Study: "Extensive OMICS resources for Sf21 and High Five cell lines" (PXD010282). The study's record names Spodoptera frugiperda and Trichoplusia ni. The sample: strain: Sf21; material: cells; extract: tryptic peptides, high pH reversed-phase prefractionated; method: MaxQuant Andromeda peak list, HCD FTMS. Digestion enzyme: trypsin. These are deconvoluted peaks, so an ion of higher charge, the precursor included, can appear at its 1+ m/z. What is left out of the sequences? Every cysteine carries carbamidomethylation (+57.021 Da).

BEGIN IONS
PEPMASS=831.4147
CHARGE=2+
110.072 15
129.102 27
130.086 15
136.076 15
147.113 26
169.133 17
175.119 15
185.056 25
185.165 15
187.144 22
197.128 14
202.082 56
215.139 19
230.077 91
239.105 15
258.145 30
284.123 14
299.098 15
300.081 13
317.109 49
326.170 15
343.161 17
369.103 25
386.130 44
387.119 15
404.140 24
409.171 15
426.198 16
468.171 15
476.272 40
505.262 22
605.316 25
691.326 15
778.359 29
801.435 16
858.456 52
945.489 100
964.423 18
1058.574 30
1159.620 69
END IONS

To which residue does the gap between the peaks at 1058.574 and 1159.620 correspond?
A gap of 101.046 fits threonine (T), residue mass 101.048.

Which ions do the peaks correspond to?
147.113 -> y1 +K | 476.272 -> y4 +SLE | 605.316 -> y5 +E | 801.435 -> y7 +PV | 858.456 -> y8 +G | 945.489 -> y9 +S | 1058.574 -> y10 +I | 1159.620 -> y11 +T | 202.082 -> b2 +SN | 317.109 -> b3 +D | 404.140 -> b4 +S | 129.102 -> y1-H2O | 130.086 -> y1-NH3 | 258.145 -> y2-H2O | 185.056 -> b2-NH3 | 299.098 -> b3-H2O | 300.081 -> b3-NH3 | 386.130 -> b4-H2O | 169.133 -> int PV-CO | 187.144 -> int TI-CO | 197.128 -> int PV | 215.139 -> int TI | 230.077 -> int ND | 326.170 -> int PVE

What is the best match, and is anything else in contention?
  SNDSVTISGPVESLEK (0.99)

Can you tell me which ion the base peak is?
Ion: y9. m/z: 945.489. Corresponds to the last 9 residues (SGPVESLEK), charge 1+.